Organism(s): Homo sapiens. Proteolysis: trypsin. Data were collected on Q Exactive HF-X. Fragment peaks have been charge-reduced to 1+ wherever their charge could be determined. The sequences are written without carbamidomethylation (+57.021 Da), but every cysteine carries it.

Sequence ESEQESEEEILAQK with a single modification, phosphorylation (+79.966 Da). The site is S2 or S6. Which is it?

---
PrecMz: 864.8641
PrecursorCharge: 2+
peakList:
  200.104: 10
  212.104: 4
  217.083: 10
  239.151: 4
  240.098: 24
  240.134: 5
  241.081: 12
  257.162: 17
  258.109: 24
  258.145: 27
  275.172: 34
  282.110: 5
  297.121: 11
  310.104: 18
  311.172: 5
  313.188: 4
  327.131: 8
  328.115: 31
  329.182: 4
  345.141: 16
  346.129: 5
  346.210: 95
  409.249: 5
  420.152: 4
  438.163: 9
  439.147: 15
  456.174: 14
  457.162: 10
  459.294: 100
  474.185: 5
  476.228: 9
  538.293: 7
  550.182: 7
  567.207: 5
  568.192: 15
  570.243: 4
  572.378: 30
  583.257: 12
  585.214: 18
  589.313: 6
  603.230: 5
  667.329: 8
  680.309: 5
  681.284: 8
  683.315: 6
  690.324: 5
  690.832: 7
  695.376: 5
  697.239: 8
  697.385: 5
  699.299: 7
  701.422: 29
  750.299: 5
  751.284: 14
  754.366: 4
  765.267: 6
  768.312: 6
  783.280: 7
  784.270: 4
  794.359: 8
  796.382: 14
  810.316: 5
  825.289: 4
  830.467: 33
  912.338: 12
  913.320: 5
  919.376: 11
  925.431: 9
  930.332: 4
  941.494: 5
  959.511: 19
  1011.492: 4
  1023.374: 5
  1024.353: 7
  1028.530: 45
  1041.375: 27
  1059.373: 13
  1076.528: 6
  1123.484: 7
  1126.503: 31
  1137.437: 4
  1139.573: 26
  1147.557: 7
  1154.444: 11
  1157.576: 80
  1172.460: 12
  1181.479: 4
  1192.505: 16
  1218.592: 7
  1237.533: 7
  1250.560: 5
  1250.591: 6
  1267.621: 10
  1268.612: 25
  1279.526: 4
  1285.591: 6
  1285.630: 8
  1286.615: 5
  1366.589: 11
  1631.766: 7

Putting the modification on S6 matches b2 at 217.083, b5 at 603.230 and y9 at 1126.503; putting it on S2 does not. The modification sits at S6, so the peptide is ESEQES(+79.97)EEEILAQK.

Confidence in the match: very high, 99%
Annotation:
200.104,internal-AQ
217.083,b2
240.098,internal-EQ-H2O
257.162,y2-H2O
258.109,internal-EQ
258.145,y2-NH3
275.172,y2
313.188,internal-LAQ
327.131,internal-SEQ-H2O
328.115,b3-H2O
329.182,y3-NH3
345.141,internal-SEQ
346.129,b3
346.210,y3
456.174,b4-H2O
457.162,b4-NH3
459.294,y4
474.185,b4
572.378,y5
585.214,b5-H2O
603.230,b5
701.422,y6
830.467,y7
930.332,b8-H3PO4
941.494,y8-H2O
959.511,y8
1028.530,y9-H3PO4
1059.373,b9-H3PO4
1126.503,y9
1157.576,y10-H3PO4
1172.460,b10-H3PO4
1237.533,y10-H2O
1285.630,y11-H3PO4
1366.589,y11-NH3